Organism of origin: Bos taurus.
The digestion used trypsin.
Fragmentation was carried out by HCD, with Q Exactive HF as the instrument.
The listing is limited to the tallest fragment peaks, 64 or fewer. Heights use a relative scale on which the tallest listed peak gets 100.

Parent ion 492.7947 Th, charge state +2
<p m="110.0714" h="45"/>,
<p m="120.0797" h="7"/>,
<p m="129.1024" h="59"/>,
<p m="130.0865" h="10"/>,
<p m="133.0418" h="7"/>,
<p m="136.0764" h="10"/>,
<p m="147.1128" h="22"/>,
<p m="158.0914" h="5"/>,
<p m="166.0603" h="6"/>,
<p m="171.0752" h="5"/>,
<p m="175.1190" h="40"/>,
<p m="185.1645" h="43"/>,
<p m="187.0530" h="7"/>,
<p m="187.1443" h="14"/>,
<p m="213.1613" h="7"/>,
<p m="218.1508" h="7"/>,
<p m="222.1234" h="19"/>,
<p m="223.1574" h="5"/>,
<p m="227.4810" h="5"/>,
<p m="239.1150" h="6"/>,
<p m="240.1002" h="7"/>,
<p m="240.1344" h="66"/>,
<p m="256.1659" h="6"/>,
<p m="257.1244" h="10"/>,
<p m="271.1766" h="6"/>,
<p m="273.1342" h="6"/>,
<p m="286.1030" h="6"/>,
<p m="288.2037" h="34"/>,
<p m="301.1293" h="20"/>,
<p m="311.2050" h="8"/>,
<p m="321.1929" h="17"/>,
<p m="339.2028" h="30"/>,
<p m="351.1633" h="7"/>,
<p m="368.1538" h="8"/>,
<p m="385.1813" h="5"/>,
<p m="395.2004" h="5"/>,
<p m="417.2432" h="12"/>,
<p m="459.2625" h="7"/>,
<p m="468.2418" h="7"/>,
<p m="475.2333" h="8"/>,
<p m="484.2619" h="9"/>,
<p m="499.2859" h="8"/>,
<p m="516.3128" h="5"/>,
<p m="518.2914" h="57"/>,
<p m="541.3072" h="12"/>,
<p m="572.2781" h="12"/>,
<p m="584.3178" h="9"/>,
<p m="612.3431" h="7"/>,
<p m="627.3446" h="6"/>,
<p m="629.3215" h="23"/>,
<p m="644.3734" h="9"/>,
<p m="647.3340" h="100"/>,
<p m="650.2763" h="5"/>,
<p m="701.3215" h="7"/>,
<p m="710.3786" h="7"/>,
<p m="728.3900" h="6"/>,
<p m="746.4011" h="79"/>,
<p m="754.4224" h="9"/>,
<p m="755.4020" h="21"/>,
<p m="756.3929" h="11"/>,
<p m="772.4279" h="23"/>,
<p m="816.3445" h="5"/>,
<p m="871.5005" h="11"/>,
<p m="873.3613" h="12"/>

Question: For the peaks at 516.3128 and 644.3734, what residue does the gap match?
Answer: The interval measures 128.0606 and matches glutamine (Q), residue mass 128.0586.

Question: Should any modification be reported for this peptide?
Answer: No modifications to list.

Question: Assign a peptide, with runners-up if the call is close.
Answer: {"IVQQQQLK": "99%"}

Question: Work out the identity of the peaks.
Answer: 129.1024 [y1-18], 130.0865 [y1-17], 147.1128 [y1], 185.1645 [a2], 213.1613 [b2], 499.2859 [y4-17], 516.3128 [y4], 627.3446 [y5-17], 644.3734 [y5], 755.4020 [y6-17], 772.4279 [y6], 871.5005 [y7]

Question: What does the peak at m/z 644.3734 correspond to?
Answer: m/z 644.3734 is due to y5, that is, the last 5 residues (QQQLK), charge 1+.

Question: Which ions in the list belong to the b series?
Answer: b2.